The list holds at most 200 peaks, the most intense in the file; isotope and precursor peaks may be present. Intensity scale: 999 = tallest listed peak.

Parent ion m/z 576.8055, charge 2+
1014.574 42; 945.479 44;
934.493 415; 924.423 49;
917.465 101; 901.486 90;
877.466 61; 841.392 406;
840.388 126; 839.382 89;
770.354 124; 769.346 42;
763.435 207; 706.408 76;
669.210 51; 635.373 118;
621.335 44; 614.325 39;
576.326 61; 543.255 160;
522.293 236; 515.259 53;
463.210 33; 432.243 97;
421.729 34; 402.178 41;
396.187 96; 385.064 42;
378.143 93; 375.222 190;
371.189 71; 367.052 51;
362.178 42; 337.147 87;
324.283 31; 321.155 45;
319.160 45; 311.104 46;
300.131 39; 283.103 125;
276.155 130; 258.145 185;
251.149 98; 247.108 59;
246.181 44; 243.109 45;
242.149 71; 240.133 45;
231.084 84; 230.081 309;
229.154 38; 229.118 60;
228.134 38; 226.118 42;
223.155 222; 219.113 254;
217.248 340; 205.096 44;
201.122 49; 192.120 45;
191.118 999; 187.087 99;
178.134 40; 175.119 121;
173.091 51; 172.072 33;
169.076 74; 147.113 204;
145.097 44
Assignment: AFGNGALFVEK (0.99)
Modifications: none
Molecular formula: C54H81N13O15
Intensity explained: 46%
Bonds covered: 8 of 10
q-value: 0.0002
From protein: Pyruvate carboxylase, mitochondrial (PC, P11498)
Organism: Homo sapiens
Precursor neutral mass: 1151.596 Da
Order taken from the database: A1-F2, G3-N4
Marked peaks: 147.113 y1, 172.072 int GN, 191.118 a2, 192.120 a2 isotope, 201.122 int VE-CO, 205.096 int FG, 219.113 b2, 229.118 int VE, 242.149 int GAL, 243.109 int NGA, 258.145 y2-H2O, 276.155 y2, 300.131 int GNGA, 375.222 y3, 522.293 y4, 635.373 y5, 706.408 y6, 763.435 y7, 877.466 b9, 917.465 y9-NH3, 934.493 y9

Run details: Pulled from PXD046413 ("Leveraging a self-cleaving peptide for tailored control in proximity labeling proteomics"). Organism of origin: Homo sapiens. Sample conditions: material: cells; extract: streptavidin pull-down of biotinylated proteins. Proteins were proteolysed with trypsin. The spectra were recorded on Q Exactive HF. Multiply charged fragments may be listed at their singly charged m/z, since the data were charge-deconvoluted.